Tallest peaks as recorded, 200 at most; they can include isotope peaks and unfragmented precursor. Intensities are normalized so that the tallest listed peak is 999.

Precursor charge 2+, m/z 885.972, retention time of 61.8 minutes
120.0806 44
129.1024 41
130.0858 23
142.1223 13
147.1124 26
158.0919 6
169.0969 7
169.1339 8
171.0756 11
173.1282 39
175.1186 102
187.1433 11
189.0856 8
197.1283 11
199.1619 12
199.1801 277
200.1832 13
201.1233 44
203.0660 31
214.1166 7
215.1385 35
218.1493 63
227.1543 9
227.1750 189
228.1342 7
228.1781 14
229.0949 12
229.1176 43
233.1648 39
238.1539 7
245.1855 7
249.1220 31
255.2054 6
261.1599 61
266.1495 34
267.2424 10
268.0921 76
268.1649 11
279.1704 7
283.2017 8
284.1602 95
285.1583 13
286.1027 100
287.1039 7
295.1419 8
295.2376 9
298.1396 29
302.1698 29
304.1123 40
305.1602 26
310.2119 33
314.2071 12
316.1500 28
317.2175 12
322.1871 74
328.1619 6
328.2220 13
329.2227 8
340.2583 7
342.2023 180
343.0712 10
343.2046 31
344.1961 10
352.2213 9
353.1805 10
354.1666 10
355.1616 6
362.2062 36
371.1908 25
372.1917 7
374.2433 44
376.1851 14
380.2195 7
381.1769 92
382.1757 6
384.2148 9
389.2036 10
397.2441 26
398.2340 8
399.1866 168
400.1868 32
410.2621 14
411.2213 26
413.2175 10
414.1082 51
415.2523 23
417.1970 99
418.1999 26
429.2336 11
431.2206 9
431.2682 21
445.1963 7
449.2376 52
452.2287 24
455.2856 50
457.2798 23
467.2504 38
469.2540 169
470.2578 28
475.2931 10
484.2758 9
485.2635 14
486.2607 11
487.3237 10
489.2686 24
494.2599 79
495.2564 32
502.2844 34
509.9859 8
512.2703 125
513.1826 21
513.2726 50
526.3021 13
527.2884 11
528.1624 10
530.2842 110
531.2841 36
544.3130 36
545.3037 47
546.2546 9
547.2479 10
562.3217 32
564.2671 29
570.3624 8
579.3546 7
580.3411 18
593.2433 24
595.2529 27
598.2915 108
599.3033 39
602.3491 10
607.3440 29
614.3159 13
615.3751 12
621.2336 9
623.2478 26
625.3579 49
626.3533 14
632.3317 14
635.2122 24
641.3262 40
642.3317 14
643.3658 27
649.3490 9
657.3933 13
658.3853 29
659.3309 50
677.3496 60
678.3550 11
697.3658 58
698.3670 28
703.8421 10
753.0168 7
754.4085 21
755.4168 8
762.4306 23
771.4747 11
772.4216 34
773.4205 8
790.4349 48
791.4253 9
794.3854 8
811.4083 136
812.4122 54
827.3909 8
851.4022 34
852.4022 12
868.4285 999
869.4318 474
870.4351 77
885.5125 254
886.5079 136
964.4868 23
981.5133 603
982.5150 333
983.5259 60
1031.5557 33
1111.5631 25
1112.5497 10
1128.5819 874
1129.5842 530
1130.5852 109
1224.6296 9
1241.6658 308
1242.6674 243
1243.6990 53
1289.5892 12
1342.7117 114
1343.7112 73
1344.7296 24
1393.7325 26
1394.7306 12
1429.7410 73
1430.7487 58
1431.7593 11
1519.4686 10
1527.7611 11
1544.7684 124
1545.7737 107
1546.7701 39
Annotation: 175.1186 = y1 +R, 322.1871 = y2 +F, 469.2540 = y3 +F, 598.2915 = y4 +E, 697.3658 = y5 +V, 811.4083 = y6 +N, 868.4285 = y7 +G, 981.5133 = y8 +L, 1128.5819 = y9 +F, 1241.6658 = y10 +L, 1342.7117 = y11 +T, 1429.7410 = y12 +S, 1544.7684 = y13 +N[Deamidated], 227.1750 = b2 +LL, 342.2023 = b3 +N[Deamidated], 429.2336 = b4 +S, 530.2842 = b5 +T, 643.3658 = b6 +L, 790.4349 = b7 +F, 158.0919 = y1-NH3, 305.1602 = y2-NH3, 452.2287 = y3-NH3, 794.3854 = y6-NH3, 851.4022 = y7-NH3, 964.4868 = y8-NH3, 1111.5631 = y9-NH3, 1224.6296 = y10-NH3, 411.2213 = b4-H2O, 512.2703 = b5-H2O, 625.3579 = b6-H2O, 772.4216 = b7-H2O, 199.1801 = a2, 314.2071 = a3, 502.2844 = a5, 171.0756 = internal-ST-H2O, 187.1433 = internal-TL-CO, 189.0856 = internal-ST, 197.1283 = internal-TL-H2O, 201.1233 = internal-LN[Deamidated]-CO, 203.0660 = internal-N[Deamidated]S, 214.1166 = internal-NV, 215.1385 = internal-TL, 229.1176 = internal-LN[Deamidated], 233.1648 = internal-LF-CO, 261.1599 = internal-LF, 284.1602 = internal-STL-H2O, 286.1027 = internal-N[Deamidated]ST-H2O, 295.1419 = internal-FF, 298.1396 = internal-LN[Deamidated]S-H2O, 302.1698 = internal-STL, 304.1123 = internal-N[Deamidated]ST, 316.1500 = internal-LN[Deamidated]S, 344.1961 = internal-TLF-H2O, 362.2062 = internal-TLF, 374.2433 = internal-LFL, 376.1851 = internal-VEF, 417.1970 = internal-LN[Deamidated]ST, 449.2376 = internal-STLF, 475.2931 = internal-TLFL, 120.0806 = imm(F), 200.1832 = a2 M+1, 228.1781 = b2 M+1, 287.1039 = internal-N[Deamidated]ST-H2O M+1, 343.2046 = b3 M+1, 418.1999 = internal-LN[Deamidated]ST M+1, 470.2578 = y3 M+1, 513.2726 = b5-H2O M+1, 531.2841 = b5 M+1, 698.3670 = y5 M+1, 773.4205 = b7-H2O M+1, 812.4122 = y6 M+1, 852.4022 = y7-NH3 M+1, 869.4318 = y7 M+1, 870.4351 = y7 M+2, 982.5150 = y8 M+1, 983.5259 = y8 M+2, 1129.5842 = y9 M+1, 1130.5852 = y9 M+2, 1242.6674 = y10 M+1, 1343.7112 = y11 M+1, 1430.7487 = y12 M+1, 1431.7593 = y12 M+2, 1545.7737 = y13 M+1, 1546.7701 = y13 M+2
ID: LLN[Deamidated]STLFLGNVEFFR
Probability: 99%
Molecular formula: C84H127N19O23; Backbone bonds with an ion: 13 of 14; Protein match: Protrudin (ZFYVE27, Q5T4F4); Position in protein: 207-221; Species: Homo sapiens; Neutral mass: 1769.929 Da; Order not fixed by the main ion series: none

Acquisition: Material from Homo sapiens was analysed. Fragmentation used: HCD.